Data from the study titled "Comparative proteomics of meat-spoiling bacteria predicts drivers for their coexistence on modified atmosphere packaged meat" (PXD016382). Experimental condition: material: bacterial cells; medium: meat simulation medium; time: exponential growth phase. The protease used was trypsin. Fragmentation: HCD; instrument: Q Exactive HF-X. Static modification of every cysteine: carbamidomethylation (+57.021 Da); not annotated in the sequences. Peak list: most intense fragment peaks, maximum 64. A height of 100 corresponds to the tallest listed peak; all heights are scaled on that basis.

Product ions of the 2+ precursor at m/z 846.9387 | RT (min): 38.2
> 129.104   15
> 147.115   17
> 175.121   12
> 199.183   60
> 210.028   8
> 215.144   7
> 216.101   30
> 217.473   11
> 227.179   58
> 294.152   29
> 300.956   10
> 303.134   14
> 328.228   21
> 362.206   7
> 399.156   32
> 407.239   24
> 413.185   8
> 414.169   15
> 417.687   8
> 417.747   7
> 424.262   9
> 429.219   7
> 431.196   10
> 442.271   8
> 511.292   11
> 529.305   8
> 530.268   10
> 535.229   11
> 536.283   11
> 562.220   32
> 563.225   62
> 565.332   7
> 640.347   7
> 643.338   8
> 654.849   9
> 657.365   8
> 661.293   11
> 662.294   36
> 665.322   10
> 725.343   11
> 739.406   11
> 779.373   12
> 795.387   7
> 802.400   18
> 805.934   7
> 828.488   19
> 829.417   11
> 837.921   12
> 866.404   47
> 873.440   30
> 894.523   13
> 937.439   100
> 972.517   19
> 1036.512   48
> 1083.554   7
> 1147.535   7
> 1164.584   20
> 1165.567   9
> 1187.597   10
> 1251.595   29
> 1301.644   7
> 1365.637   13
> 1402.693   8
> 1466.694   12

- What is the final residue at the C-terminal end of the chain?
  The residue is lysine (K).

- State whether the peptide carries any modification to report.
  Yes, the peptide is modified: oxidation on M14.

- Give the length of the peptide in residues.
  Its length is 15 residues.

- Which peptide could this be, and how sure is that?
    LLTNSQVASNEELM[+15.9949]K 0.99

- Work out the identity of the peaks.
  129.104  y1-H2O
147.115  y1
199.183  a2
215.144  internal LT
216.101  internal TN
227.179  b2
294.152  y2
303.134  internal TNS
328.228  b3
407.239  y3
424.262  b4-H2O
431.196  internal TNSQ
442.271  b4
511.292  b5-H2O
529.305  b5
536.283  y4
640.347  b6-NH3
657.365  b6
665.322  y5
725.343  y13-NH3++
739.406  b7-NH3
779.373  y6
802.400  y7-CH4SO
837.921  prec-H2O++
866.404  y7
873.440  y8-CH4SO
937.439  y8
972.517  y9-CH4SO
1036.512  y9
1147.535  y10-NH3
1164.584  y10
1251.595  y11
1301.644  y12-CH4SO
1365.637  y12
1402.693  y13-CH4SO
1466.694  y13

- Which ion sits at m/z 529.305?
  That peak, m/z 529.305, is b5: the first 5 residues (LLTNS), charge 1+.

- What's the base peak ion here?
  That's y8 at m/z 937.439, in other words the last 8 residues (ASNEELMK), charge 1+.